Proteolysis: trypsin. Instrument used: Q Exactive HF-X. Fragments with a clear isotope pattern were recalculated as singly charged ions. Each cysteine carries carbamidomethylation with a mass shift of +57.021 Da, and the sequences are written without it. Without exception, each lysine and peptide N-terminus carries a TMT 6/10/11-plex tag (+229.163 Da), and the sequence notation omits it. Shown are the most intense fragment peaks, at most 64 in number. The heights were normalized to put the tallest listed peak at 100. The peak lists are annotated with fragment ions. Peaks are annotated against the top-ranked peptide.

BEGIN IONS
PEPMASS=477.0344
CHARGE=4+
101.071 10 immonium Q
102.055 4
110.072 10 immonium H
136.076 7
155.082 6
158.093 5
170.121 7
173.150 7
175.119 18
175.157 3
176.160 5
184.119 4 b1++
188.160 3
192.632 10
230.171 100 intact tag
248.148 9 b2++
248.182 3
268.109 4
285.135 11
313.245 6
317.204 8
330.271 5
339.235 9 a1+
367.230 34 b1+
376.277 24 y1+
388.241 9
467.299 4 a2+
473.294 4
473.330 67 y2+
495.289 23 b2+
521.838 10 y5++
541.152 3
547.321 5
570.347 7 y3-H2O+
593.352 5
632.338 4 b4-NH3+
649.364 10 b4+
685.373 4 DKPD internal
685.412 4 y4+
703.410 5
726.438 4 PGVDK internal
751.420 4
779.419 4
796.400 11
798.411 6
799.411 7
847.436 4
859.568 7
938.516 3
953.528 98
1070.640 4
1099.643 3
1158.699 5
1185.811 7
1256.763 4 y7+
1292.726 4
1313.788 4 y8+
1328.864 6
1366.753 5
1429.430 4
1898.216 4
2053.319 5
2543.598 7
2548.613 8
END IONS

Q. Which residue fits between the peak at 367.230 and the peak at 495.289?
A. Gap of 128.059 observed, consistent with residue mass 128.059 for glutamine (Q).

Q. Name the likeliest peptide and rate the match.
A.
- HQPGVDKPDPK (very strong)

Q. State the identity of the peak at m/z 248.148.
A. The ion b2++ gives the peak at m/z 248.148; it corresponds to the first 2 residues (HQ), charge 2+.

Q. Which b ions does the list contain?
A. b1, b2 and b4.

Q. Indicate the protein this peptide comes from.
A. Interferon regulatory factor 2 (IRF2, P14316), residues 65 to 75.

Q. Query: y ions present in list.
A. y1, y2, y4, y5, y7 and y8.